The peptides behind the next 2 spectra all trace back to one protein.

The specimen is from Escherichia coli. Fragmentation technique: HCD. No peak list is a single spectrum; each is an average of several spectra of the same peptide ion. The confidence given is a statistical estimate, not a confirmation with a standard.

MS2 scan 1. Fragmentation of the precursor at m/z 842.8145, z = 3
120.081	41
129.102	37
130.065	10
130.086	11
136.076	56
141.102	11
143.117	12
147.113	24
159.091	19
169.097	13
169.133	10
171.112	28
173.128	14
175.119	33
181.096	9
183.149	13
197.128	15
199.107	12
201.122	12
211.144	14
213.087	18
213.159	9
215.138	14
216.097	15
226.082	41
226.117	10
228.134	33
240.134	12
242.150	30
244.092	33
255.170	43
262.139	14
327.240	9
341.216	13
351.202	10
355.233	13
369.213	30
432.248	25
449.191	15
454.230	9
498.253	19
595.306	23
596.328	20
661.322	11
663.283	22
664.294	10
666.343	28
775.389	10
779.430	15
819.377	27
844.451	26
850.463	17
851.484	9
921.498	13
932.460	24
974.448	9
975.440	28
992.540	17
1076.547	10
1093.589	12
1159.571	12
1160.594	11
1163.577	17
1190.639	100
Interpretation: IAGLEVKRIINEPTAAALAYGLDK
Confidence: confident
Other contenders: nothing close
What each peak is:
  147.113 y1
  262.139 y2
  432.248 y4
  595.306 y5
  666.343 y6
  779.430 y7
  850.463 y8
  921.498 y9
  992.540 y10
  1093.589 y11
  1190.639 y12
  242.150 b3
  355.233 b4
  129.102 y1-H2O
  130.086 y1-NH3
  1076.547 y11-NH3
  327.240 a4
  341.216 int(IIN)
  454.230 int(INEP)
  136.076 imm. Y

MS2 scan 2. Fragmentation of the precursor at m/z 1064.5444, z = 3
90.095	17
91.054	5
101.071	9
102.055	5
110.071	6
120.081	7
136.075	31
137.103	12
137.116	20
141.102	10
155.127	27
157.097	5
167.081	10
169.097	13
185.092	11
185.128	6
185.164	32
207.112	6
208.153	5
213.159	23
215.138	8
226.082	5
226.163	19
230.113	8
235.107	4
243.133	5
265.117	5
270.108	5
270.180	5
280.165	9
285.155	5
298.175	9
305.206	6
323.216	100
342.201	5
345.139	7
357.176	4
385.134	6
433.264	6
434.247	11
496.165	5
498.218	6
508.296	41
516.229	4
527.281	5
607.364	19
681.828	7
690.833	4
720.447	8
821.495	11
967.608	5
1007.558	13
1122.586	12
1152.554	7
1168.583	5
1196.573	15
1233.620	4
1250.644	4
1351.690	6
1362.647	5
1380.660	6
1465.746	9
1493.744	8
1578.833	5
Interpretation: VLENAEGDR(+10.01)TTPSIIAYTQDGETLVGQPAK(+8.01)
Confidence: confident
Other contenders: nothing close
What each peak is:
  155.127 y1
  226.163 y2
  323.216 y3
  508.296 y5
  607.364 y6
  720.447 y7
  821.495 y8
  1007.558 y10
  1122.586 y11
  1250.644 y12
  1351.690 y13
  213.159 b2
  342.201 b3
  527.281 b5
  1196.573 b11
  1380.660 b13
  690.833 b13^2+
  1493.744 b14
  137.116 y1-H2O
  208.153 y2-H2O
  305.206 y3-H2O
  433.264 y4-H2O
  434.247 y4-NH3
  1233.620 y12-NH3
  1362.647 b13-H2O
  681.828 b13-H2O^2+
  185.164 a2
  1168.583 a11
  1465.746 a14
  141.102 int(PA-CO)
  157.097 int(VG)
  167.081 int(PS-H2O)
  169.097 int(PA)
  185.092 int(PS)
  185.128 int(IA)
  207.112 int(AY-CO)
  215.138 int(TL)
  230.113 int(TQ)
  235.107 int(AY)
  243.133 int(LE)
  265.117 int(YT)
  270.180 int(LVG)
  280.165 int(PSI-H2O)
  285.155 int(VGQ)
  298.175 int(PSI)
  345.139 int(TQD)
  357.176 int(LEN)
  101.071 imm. Q
  102.055 imm. E
  136.075 imm. Y

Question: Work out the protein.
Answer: Chaperone protein DnaK (dnaK, P0A6Y8).

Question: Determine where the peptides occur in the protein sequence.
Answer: VLENAEGDRTTPSIIAYTQDGETLVGQPAK (26-55), IAGLEVKRIINEPTAAALAYGLDK (160-183).

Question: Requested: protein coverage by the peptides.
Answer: Coverage: 54 of 638 residues, 8%.